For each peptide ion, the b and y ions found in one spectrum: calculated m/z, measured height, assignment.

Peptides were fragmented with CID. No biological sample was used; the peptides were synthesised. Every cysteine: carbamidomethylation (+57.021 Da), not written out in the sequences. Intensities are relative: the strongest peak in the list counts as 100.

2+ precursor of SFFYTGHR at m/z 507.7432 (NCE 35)
175.119 5 y1
235.108 32 b2
312.178 7 y2
317.159 1 y5 2+
369.199 29 y3
382.176 48 b3
390.693 85 y6 2+
464.227 11 y7 2+
470.247 70 y4
545.239 6 b4
633.310 100 y5
646.287 5 b5
703.309 1 b6
780.379 97 y6
840.367 9 b7
927.447 1 y7

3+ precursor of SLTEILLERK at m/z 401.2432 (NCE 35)
147.113 1 y1
152.111 1 y2 2+
201.123 8 b2
273.174 1 y4 2+
302.171 1 b3
303.214 1 y2
329.716 1 y5 2+
386.258 1 y6 2+
431.214 1 b4
432.257 1 y3
450.779 2 y7 2+
501.303 100 y8 2+
528.308 1 b9 2+
544.298 1 b5
545.341 1 y4
557.845 2 y9 2+
657.382 1 b6
658.425 1 y5
899.508 1 b8
900.551 1 y7

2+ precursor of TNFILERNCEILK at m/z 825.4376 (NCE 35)
260.197 12 y2
363.166 21 b3
373.281 15 y3
476.250 10 b4
494.764 2 b8 2+
502.324 3 y4
574.779 8 b9 2+
587.816 5 y9 2+
589.334 6 b5
639.301 38 b10 2+
644.358 10 y10 2+
662.354 7 y5
695.843 17 b11 2+
717.892 30 y11 2+
718.377 30 b6
752.385 9 b12 2+
774.914 11 y12 2+
776.397 12 y6
874.478 13 b7
932.498 35 y7
988.521 12 b8
1061.541 22 y8
1148.552 10 b9
1174.625 31 y9
1277.594 77 b10
1287.709 8 y10
1390.678 100 b11
1434.777 4 y11
1503.762 69 b12

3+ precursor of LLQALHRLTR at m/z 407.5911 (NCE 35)
175.119 1 y1
195.129 1 y3 2+
227.175 12 b2
273.180 1 y4 2+
276.167 1 y2
338.711 1 b6 2+
341.709 5 y5 2+
355.234 2 b3
389.251 6 y3
398.251 4 y6 2+
416.761 1 b7 2+
426.271 1 b4
433.770 15 y7 2+
473.303 3 b8 2+
497.799 100 y8 2+
539.355 1 b5
545.352 1 y4
554.341 12 y9 2+
676.414 1 b6
682.411 1 y5
795.495 1 y6
832.515 1 b7

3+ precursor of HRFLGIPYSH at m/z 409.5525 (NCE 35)
147.587 1 b2 2+
156.077 22 y1
221.121 2 b3 2+
243.109 14 y2
252.116 65 y4 2+
277.664 5 b4 2+
294.167 2 b2
306.174 24 b5 2+
308.658 2 y5 2+
337.169 1 y6 2+
362.716 89 b6 2+
393.711 2 y7 2+
441.236 2 b3
467.245 2 y8 2+
492.774 6 b8 2+
503.225 100 y4
536.290 14 b9 2+
545.296 5 y9 2+
554.320 2 b4
611.341 31 b5
616.309 1 y5
673.330 2 y6
724.425 33 b6
786.414 1 y7
821.478 1 b7
933.483 1 y8
984.541 1 b8

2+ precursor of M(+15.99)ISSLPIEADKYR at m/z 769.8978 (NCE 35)
261.127 5 b2
338.182 2 y2
348.159 6 b3
391.196 1 y6 2+
435.191 3 b4
466.277 12 y3
496.264 5 y8 2+
548.275 3 b5
552.806 2 y9 2+
581.304 4 y4
596.322 2 y10 2+
601.310 1 b11 2+
639.838 9 y11 2+
645.328 1 b6
652.341 6 y5
682.842 1 b12 2+
696.380 2 y12 2+
758.412 1 b7
781.384 5 y6
887.454 1 b8
894.468 3 y7
958.491 1 b9
991.521 100 y8
1073.518 3 b10
1104.605 6 y9
1191.637 8 y10
1201.613 1 b11
1278.669 14 y11
1364.677 1 b12
1391.753 1 y12